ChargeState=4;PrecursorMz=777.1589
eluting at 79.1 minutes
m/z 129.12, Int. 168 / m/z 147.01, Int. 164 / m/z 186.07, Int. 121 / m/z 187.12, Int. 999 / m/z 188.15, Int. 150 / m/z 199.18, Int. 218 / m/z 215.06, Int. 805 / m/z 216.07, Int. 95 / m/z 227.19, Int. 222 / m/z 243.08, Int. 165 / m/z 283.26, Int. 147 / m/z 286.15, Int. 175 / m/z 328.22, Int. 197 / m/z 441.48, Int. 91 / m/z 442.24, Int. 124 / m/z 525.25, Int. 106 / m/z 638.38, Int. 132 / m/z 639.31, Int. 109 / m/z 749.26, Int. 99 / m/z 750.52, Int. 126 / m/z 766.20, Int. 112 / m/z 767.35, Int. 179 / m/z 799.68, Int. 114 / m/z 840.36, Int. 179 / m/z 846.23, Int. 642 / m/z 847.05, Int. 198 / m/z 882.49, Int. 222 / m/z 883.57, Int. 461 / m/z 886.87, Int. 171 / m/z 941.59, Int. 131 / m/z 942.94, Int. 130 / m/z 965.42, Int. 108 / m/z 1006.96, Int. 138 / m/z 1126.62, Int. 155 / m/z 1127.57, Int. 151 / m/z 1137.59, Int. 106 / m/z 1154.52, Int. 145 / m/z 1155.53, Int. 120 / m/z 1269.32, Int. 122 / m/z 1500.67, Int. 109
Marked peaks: 147.01: y1+; 882.49: y7+; 1126.62: y9+; 750.52: y13++; 799.68: y14++; 1006.96: y18++; 846.23: y23+++; 215.06: b2+; 328.22: b3+; 441.48: b4+; 129.12: y1-H2O+; 767.35: y6-H2O+; 187.12: a2+
Top candidate: TIILEPGKEILQGDVGCNVEDPYKTFVK 90%
Modified residues: none | Chemical formula: C140H225N33O44S | Calculated mass: 3104.6104 Da | Mass error: -1.3 ppm | Explained intensity: 49% | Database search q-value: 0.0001 | Species: Xenopus laevis | Measured neutral mass: 3104.606 Da

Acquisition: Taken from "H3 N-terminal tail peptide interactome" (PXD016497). Taxon: Xenopus laevis. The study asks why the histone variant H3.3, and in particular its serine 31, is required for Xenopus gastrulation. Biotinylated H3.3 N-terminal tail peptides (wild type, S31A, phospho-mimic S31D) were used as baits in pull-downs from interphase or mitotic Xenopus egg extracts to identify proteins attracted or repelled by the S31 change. Experimental condition: material: egg extract; extract: biotinylated H3.3 N-terminal tail peptide pull-down, streptavidin beads. enzyme=trypsin. Setup: Orbitrap Fusion, HCD. The fragment scans are low resolution (about ±0.5 m/z).